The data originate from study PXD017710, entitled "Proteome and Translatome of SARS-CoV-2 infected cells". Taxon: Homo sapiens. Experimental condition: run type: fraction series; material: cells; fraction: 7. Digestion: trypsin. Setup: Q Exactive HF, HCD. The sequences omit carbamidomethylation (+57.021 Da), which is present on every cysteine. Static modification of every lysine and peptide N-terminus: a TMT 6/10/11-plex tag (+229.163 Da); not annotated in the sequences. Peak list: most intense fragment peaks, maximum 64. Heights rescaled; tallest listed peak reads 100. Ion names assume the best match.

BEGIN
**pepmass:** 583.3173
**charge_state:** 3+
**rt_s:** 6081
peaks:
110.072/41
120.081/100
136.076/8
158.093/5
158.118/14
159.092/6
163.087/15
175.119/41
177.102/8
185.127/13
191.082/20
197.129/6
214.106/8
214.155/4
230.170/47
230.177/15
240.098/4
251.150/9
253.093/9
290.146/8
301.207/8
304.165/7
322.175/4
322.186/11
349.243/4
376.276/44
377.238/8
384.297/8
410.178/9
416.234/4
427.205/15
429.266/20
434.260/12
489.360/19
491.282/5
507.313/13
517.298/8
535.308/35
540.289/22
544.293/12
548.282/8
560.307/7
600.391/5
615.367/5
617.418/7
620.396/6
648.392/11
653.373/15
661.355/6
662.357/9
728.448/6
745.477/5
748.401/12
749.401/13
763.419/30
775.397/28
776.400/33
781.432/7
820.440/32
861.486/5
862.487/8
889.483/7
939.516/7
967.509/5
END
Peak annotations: 175.119 -> y1 | 290.146 -> y2 | 427.205 -> y3 | 214.106 -> y3^2 | 540.289 -> y4 | 653.373 -> y5 | 781.432 -> y6 | 377.238 -> b1 | 434.260 -> b2 | 535.308 -> b3 | 648.392 -> b4 | 763.419 -> b5 | 820.440 -> b6 | 967.509 -> b7 | 158.093 -> y1-17 | 410.178 -> y3-17 | 517.298 -> b3-18 | 349.243 -> a1 | 507.313 -> a3 | 620.396 -> a4 | 939.516 -> a7 | 251.150 -> internal LH | 253.093 -> internal HD | 110.072 -> Imm-H | 120.081 -> Imm-F | 230.170 -> whole tag
Sequence: FGTLN(+0.98)GFQILHDR
Confidence in the match: 98%
PTMs: deamidation on N5 | Chemical formula: C77[13C]4H123N20[15N]O22 | Precursor mass error: +2.5 ppm | Explained intensity: 55% | Bonds covered: 12 of 12 | Precursor neutral mass: 1746.930 Da | Stretches of unproven order: none